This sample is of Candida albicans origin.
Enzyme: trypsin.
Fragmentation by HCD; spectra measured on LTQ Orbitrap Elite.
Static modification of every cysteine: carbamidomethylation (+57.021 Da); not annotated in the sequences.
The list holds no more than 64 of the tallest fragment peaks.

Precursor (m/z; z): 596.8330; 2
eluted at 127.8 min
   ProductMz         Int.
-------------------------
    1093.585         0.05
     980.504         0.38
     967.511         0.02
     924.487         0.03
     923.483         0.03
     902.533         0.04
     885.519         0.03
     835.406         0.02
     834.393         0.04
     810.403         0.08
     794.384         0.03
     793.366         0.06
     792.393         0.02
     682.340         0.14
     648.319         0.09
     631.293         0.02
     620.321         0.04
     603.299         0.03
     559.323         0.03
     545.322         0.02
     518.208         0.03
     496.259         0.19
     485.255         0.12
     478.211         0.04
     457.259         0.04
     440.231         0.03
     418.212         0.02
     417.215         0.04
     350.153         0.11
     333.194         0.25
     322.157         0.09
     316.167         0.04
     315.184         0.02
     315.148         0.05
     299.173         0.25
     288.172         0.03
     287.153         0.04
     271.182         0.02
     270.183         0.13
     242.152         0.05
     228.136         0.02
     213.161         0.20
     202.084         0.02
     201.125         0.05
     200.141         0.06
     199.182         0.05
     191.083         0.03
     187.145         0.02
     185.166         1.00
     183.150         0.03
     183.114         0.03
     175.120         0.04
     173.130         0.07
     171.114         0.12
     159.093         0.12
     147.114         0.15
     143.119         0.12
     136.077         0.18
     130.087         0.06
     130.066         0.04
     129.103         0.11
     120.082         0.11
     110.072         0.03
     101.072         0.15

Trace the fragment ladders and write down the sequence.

Charge 2+ and m/z 596.8330 put the neutral mass of the precursor at 1191.651 Da.

Beginning at water plus a proton (19.018), read the y ions from the C-terminus:
y1 147.114: +128.096 = K
y2 333.194: +186.080 = W
y3 496.259: +163.065 = Y
y4 682.340: +186.081 = W
y5 810.403: +128.063 = Q
y6 923.483: +113.080 = L/I
y7 980.504: +57.021 = G
y8 1093.585: +113.081 = L/I
Subtracting the last y ion from MH+: 99.07 = V

b ions in order from the N-terminus, measured from a proton (1.007):
b2 213.161: +212.154 = tentatively L/I + V, order unknown
b3 270.183: +57.022 = G

Spectrum assigned to VIGLQWYWK (calc. 1191.644 Da). The ladders do not distinguish L from I.

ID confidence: high, 99%
Interpreted peaks: Imm-Q = 101.072 | y1-H2O = 129.103 | y1-NH3 = 130.087 | Imm-Y = 136.077 | int IG-CO = 143.119 | y1 = 147.114 | Imm-W = 159.093 | int IG = 171.114 | a2 = 185.166 | b2 = 213.161 | int LQ = 242.152 | b3 = 270.183 | int QW-CO = 287.153 | int GLQ = 299.173 | int QW = 315.148 | y2-H2O = 315.184 | y2-NH3 = 316.167 | int WY-CO = 322.157 | y2 = 333.194 | int WY = 350.153 | int QWY = 478.211 | int GLQW = 485.255 | y3 = 496.259 | y4 = 682.340 | y5-NH3 = 793.366 | y5 = 810.403 | y6 = 923.483 | y6 13C = 924.487 | y7 = 980.504 | y8 = 1093.585